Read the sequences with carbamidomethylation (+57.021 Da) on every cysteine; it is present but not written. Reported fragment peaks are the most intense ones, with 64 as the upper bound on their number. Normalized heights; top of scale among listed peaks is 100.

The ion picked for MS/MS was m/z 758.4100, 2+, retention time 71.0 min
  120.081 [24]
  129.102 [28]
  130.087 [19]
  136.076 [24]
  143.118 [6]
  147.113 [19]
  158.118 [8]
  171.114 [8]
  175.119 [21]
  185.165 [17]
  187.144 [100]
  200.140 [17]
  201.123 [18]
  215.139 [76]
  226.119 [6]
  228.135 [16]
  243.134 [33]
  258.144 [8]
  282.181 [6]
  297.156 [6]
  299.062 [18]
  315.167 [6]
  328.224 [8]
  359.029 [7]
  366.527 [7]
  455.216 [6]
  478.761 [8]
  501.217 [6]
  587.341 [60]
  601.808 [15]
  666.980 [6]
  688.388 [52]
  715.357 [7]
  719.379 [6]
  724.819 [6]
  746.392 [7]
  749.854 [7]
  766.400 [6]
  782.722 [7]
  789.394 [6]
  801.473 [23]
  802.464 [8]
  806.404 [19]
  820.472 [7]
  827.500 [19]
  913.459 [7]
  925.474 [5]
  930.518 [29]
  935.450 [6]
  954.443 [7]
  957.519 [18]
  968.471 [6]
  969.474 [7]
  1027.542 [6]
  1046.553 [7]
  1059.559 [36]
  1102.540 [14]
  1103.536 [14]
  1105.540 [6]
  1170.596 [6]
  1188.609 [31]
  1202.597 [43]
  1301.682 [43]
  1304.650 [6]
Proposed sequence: TILEEEITPTIQ(+0.98)K 99%
Modifications: deamidation on Q12
Elemental formula: C67H114N14O25
Theoretical neutral mass: 1514.8080 Da
Mass error: -1.7 ppm
Intensity explained: 54%
Cleavages seen: 8 of 12
Protein's organism: Homo sapiens
Neutral mass: 1514.805 Da
Fragment ions:
mz,ion
147.113,y1
587.341,y5
688.388,y6
801.473,y7
930.518,y8
1059.559,y9
1188.609,y10
1301.682,y11
215.139,b2
328.224,b3
715.357,b6
129.102,y1-H2O
130.087,y1-NH3
258.144,y2-H2O
1170.596,y10-H2O
187.144,a2
243.134,int(LE)
501.217,int(LEEE)

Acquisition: The sample was obtained from Homo sapiens. Digestion enzyme: trypsin. Tandem mass spectra were obtained by HCD.